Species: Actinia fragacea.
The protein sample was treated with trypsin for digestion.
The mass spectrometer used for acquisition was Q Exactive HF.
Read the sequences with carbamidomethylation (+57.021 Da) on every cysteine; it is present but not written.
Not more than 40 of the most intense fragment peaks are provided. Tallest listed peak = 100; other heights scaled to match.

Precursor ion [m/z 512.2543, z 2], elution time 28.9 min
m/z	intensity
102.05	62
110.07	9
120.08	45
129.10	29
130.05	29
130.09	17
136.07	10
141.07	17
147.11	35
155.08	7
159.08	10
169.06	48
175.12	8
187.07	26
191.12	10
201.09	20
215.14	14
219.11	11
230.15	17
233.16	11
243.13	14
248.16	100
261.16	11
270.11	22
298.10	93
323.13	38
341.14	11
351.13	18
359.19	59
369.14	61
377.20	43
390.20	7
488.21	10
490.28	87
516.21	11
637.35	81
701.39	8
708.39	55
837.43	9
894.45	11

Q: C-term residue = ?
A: That is lysine (K).

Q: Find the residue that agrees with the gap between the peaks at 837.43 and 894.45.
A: A difference of 57.02 is observed; it matches glycine (G), residue mass 57.02.

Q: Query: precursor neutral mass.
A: First m/z − 1.00728, then × 2: 1022.494 Da.

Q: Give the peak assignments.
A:
147.11	y1 +K
248.16	y2 +T
377.20	y3 +E
490.28	y4 +L
637.35	y5 +F
708.39	y6 +A
837.43	y7 +E
894.45	y8 +G
187.07	b2 +EG
129.10	y1-H2O
130.09	y1-NH3
230.15	y2-H2O
359.19	y3-H2O
169.06	b2-H2O
298.10	b3-H2O
369.14	b4-H2O
516.21	b5-H2O
102.05	a1
159.08	a2
191.12	int. AF-CO
201.09	int. EA
215.14	int. LE-CO
219.11	int. AF
233.16	int. FL-CO
243.13	int. LE
261.16	int. FL
390.20	int. FLE
120.08	F immonium

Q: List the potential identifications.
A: EGEAFLETK [very strong]

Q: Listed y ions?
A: y1, y2, y3, y4, y5, y6, y7 and y8.